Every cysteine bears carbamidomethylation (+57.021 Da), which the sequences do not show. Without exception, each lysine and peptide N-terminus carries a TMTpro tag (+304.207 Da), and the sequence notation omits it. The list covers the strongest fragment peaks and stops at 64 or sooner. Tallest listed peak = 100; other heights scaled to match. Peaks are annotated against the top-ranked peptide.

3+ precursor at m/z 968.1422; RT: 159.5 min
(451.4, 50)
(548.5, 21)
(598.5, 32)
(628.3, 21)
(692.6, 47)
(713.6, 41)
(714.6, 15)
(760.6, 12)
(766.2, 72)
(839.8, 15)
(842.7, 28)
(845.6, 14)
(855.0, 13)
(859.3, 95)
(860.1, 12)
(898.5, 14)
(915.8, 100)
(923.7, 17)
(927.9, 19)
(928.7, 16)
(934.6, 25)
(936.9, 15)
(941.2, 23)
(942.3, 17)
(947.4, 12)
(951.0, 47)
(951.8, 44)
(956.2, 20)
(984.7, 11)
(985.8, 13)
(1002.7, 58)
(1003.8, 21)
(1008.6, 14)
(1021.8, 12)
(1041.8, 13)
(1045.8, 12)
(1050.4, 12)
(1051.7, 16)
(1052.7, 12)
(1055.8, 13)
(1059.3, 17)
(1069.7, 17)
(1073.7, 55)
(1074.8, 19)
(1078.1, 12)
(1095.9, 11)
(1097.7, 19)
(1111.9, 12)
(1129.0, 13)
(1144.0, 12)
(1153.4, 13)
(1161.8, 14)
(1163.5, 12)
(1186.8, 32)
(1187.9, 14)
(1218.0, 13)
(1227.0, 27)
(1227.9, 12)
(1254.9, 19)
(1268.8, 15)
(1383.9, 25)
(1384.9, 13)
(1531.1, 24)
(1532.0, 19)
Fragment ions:
y1 451.4
y2 598.5
y3 713.6
y4 842.7
y5 1002.7
y6 1073.7
y7 1186.8
y9^2 760.6
b5 898.5
b8 1254.9
b9 1383.9
b9^2 692.6
b10 1531.1
b10^2 766.2
b11^2 859.3
b12^2 915.8
b13^2 951.0
b15^2 1095.9
b16^2 1153.4
b17^2 1227.0
y5-18 984.7
y6-18 1055.8
y3 isotope 714.6
y5 isotope 1003.8
y6 isotope 1074.8
y7 isotope 1187.9
b9 isotope 1384.9
b10 isotope 1532.0
Interpretation: TEFSEENLEFWLACEDFK (confidence 75%); alternatively TEFSEENIEFWIACEDFK (confidence 25%)
Leucine and isoleucine cannot be told apart here.

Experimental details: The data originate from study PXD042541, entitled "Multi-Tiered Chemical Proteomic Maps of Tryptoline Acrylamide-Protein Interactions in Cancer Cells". Sampled organism(s): Homo sapiens. Conditions of this sample: strain: Ramos; material: cells. Proteolytic enzyme: trypsin. Fragmentation method: CID. Fragment masses are of low resolution, good to about 0.5 m/z.